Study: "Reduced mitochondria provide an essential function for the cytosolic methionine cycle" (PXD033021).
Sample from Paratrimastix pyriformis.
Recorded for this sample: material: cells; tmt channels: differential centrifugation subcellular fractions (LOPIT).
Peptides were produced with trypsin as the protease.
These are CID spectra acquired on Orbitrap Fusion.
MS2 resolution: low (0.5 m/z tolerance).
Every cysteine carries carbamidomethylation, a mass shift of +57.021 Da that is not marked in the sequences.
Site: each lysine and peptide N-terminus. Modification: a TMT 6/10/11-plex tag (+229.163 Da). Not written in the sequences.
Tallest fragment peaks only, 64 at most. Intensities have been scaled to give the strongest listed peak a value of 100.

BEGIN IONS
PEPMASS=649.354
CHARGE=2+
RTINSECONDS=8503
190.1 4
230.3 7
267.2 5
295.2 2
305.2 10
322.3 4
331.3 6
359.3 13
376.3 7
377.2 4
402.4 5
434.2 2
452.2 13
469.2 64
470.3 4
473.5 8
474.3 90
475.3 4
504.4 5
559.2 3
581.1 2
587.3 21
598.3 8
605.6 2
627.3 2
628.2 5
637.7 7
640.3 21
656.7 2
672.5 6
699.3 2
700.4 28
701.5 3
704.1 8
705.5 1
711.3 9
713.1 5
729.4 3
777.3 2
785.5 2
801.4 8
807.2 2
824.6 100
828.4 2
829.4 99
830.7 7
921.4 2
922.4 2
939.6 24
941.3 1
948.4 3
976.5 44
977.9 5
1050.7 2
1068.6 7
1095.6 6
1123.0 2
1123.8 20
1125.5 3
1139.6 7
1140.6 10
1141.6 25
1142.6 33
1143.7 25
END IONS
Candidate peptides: {"EDLLEFFR": "99%"}
Modifications: only the fixed ones | Calculated monoisotopic mass: 1296.6917 Da | Matched intensity: 71% | Backbone bonds with an ion: 7 of 7 | Measured neutral mass: 1296.693 Da
Peak annotations:
mz,ion
322.3,y2
469.2,y3
598.3,y4
711.3,y5
824.6,y6
939.6,y7
359.3,b1
474.3,b2
587.3,b3
700.4,b4
829.4,b5
976.5,b6
1123.8,b7
305.2,y2-NH3
452.2,y3-NH3
331.3,a1
672.5,a4
1095.6,a7
640.3,precursor-H2O++
475.3,b2 M+1
701.5,b4 M+1